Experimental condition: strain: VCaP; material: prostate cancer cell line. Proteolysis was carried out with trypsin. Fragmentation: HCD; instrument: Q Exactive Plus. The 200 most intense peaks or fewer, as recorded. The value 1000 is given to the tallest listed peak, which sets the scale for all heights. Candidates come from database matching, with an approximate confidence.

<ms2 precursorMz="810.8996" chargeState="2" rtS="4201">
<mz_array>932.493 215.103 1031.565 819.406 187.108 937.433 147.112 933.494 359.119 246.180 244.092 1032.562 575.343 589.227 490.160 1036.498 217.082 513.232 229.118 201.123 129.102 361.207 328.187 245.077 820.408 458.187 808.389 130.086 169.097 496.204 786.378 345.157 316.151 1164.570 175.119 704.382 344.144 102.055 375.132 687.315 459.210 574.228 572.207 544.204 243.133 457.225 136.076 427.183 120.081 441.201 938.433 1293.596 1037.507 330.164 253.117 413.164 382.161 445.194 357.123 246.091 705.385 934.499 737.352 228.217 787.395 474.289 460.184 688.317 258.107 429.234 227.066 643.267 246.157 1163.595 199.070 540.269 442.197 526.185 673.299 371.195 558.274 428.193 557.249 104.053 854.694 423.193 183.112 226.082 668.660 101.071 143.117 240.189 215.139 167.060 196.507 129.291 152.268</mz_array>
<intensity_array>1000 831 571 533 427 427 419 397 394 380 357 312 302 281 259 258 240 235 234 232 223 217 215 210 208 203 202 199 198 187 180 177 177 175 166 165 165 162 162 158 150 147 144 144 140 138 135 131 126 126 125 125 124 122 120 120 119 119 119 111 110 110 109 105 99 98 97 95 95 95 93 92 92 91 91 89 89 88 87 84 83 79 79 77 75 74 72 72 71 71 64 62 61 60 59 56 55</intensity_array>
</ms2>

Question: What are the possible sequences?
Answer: DVLEQVEAYQAEAR (98%)

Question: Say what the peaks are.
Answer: {"101.071": "Q immonium", "102.055": "E immonium", "136.076": "Y immonium", "175.119": "y1", "187.108": "a2", "215.103": "b2", "246.157": "y2", "328.187": "b3", "429.234": "a4", "457.225": "b4", "737.352": "y6", "808.389": "y7", "937.433": "y8", "938.433": "y8+i", "1036.498": "y9", "1037.507": "y9+i", "1164.570": "y10", "1293.596": "y11"}
Probable second peptide in the scan: VDENMVIDETLDVK, 2+, precursor 810.40. Ions: y1 147.112, y2 246.180, b3 344.144, y3 361.207, b4 458.187, y4 474.289, b5 589.227, y6 704.382, y7 819.406, y8 932.493, y9 1031.565